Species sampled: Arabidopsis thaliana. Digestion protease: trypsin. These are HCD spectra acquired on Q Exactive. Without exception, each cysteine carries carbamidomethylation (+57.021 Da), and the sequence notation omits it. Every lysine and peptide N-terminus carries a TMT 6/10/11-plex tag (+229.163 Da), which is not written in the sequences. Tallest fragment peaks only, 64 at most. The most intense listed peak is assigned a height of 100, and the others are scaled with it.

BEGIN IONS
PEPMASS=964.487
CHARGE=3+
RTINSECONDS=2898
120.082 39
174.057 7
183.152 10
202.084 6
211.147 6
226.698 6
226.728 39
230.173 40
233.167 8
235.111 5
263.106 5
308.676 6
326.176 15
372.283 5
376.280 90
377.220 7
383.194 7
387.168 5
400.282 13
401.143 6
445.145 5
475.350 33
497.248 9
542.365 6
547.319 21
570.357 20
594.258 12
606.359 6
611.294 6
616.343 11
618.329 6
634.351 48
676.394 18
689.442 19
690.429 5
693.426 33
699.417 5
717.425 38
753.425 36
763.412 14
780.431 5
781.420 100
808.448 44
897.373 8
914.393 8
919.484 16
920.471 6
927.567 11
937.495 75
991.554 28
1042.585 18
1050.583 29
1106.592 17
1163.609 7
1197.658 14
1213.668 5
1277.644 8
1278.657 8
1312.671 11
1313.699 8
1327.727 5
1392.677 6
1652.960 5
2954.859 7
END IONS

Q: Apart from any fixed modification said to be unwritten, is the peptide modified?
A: Affirmative: oxidation on M3 and dioxidation on W19.

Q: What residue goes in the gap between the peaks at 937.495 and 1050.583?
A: Subtraction gives 113.088, which matches the residue mass of leucine or isoleucine (L/I) (113.084).

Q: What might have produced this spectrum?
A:
- GLM(+15.99)SFPLDGNNSTDFIEDW(+31.99)VK: 0.90

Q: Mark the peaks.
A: 120.082 = immonium F, 183.152 = int. PL-CO, 202.084 = int. NS, 211.147 = int. PL, 230.173 = whole tag, 235.111 = int. SF, 263.106 = int. DF, 326.176 = int. PLD, 372.283 = a2, 376.280 = y1, 383.194 = int. PLDG, 400.282 = b2, 401.143 = int. DGNN, 475.350 = y2, 497.248 = int. PLDGN, 547.319 = b3, 570.357 = b4-CH4SO, 606.359 = a4, 611.294 = int. PLDGNN, 616.343 = b4-H2O, 634.351 = b4, 676.394 = y3-NH3, 693.426 = y3, 717.425 = b5-CH4SO, 753.425 = a5, 763.412 = b5-H2O, 781.420 = b5, 808.448 = y4, 919.484 = y5-H2O, 920.471 = y5-NH3, 927.567 = b7-CH4SO, 937.495 = y5, 991.554 = b7, 1042.585 = b8-CH4SO, 1050.583 = y6, 1106.592 = b8, 1163.609 = b9, 1197.658 = y7, 1213.668 = b10-CH4SO, 1277.644 = b10, 1278.657 = b10 iso1, 1312.671 = y8

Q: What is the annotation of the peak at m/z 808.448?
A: m/z 808.448 is labelled y4, which refers to the last 4 residues (DWVK), charge 1+.

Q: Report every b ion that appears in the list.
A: b2, b3, b4, b5, b7, b8, b9 and b10.